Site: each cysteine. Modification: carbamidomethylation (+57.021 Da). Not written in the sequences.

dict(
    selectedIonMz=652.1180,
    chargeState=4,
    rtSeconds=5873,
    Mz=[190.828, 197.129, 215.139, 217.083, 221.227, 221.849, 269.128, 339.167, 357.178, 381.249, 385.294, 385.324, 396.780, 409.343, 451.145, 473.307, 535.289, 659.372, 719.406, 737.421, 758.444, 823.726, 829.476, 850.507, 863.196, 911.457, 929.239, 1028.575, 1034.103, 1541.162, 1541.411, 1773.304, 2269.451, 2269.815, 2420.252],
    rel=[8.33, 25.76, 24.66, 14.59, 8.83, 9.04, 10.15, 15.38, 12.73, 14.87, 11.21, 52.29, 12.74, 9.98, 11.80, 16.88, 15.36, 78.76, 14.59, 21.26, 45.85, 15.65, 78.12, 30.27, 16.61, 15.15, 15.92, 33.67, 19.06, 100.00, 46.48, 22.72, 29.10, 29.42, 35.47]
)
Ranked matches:
  ELNPVIALLTLPSSEAQAVADNIVK 0.90
PTMs: none; Chemical formula: C116H197N29O38; Error: +2.1 ppm; Bond coverage: 8 of 24; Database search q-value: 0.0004; From protein: Redox-sensing transcriptional repressor Rex (rex, A0AAE6ISE7); Location: 144-168; Observed mass: 2604.443 Da
Assignments: 473.307 [y4] | 659.372 [y6] | 758.444 [y7] | 829.476 [y8] | 1028.575 [y10] | 357.178 [b3] | 737.421 [b7] | 850.507 [b8] | 339.167 [b3-H2O] | 535.289 [b5-H2O] | 719.406 [b7-H2O] | 215.139 [a2] | 197.129 [PV internal] | 217.083 [SE internal] | 381.249 [PVIA internal]

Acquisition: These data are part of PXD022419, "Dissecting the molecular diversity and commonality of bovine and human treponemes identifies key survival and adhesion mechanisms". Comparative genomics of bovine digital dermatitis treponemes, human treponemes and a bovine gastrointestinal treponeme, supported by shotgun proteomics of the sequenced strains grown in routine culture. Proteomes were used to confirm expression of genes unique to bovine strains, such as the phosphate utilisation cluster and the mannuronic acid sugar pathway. The proteins were cleaved with trypsin. Data acquired on Q Exactive.